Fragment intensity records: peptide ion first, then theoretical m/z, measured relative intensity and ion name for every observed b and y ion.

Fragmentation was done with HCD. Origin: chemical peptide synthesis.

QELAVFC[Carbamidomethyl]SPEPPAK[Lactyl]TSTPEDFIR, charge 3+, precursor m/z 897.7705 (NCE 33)
175.1190 13 y1
258.1085 8 b2
288.2030 4 y2
371.1925 7 b3
388.7005 6 y6^2
435.2714 15 y3
439.2243 1 y7^2
442.2296 11 b4
541.2980 8 b5
550.2984 8 y4
633.3223 2 y10^2
679.3409 3 y5
688.3665 4 b6
717.3672 11 y12^2
765.8936 100 y13^2
776.3937 35 y6
877.4414 9 y7
922.4573 2 y16^2
964.4734 24 y8
1065.5211 36 y9
1076.0068 3 y18^2
1265.6372 11 y10
1336.6743 8 y11
1433.7271 14 y12
1530.7799 13 y13
1756.8752 2 y15

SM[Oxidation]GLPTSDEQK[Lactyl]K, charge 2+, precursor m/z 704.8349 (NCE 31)
147.1128 4 y1
235.0747 34 b2
292.0962 68 b3
347.2289 6 y2
405.1802 15 b4
454.2220 3 y7^2
475.2875 2 y3
502.2330 1 b5
502.7484 11 y8^2
559.2904 3 y9^2
604.3301 4 y4
631.7821 1 b11^2
719.3570 4 y5
805.3397 1 b8
806.3890 7 y6
907.4367 5 y7
1004.4895 100 y8
1117.5735 2 y9
1174.5950 14 y10
1262.5569 1 b11

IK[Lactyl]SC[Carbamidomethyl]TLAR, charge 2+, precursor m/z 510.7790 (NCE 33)
175.1190 90 y1
246.1561 26 y2
314.2074 100 b2
359.2401 30 y3
401.2395 22 b3
460.2878 53 y4
775.4019 13 b6

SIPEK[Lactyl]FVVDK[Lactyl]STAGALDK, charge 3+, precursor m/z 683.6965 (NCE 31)
147.1128 53 y1
201.1234 75 b2
262.1397 51 y2
298.1761 26 b3
314.1711 5 b5^2
375.2238 19 y3
381.7032 4 y8^2
387.7053 2 b6^2
427.2187 100 b4
446.2609 10 y4
503.2824 55 y5
539.2748 3 y10^2
675.3672 95 y7
738.3850 17 b12^2
762.3992 84 y8
773.9036 3 b13^2
774.4033 28 b6
802.4143 13 b14^2
873.4716 12 b7
924.9831 13 y16^2
962.5153 13 y9
1077.5422 86 y10
1087.5670 5 b9
1176.6107 27 y11
1275.6791 5 y12

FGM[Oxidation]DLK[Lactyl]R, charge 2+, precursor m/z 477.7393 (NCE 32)
175.1190 62 y1
205.0972 41 b2
302.1767 3 y4^2
352.1326 14 b3
375.2350 35 y2
375.6944 12 y5^2
404.2051 18 y6^2
467.1595 11 b4
488.3191 45 y3
580.2436 2 b5
603.3461 84 y4
750.3815 39 y5
807.4029 100 y6

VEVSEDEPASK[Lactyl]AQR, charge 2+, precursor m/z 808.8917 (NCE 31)
175.1190 33 y1
229.1183 100 b2
303.1775 6 y2
328.1867 18 b3
374.2146 13 y3
415.2299 10 y7^2
537.2647 1 y9^2
574.3307 5 y4
659.2883 3 b6
661.3628 11 y5
694.8362 1 y12^2
732.3999 5 y6
788.3309 1 b7
829.4526 86 y7
885.3836 1 b8
958.4952 18 y8
1073.5222 25 y9
1202.5648 10 y10
1289.5968 36 y11
1388.6652 6 y12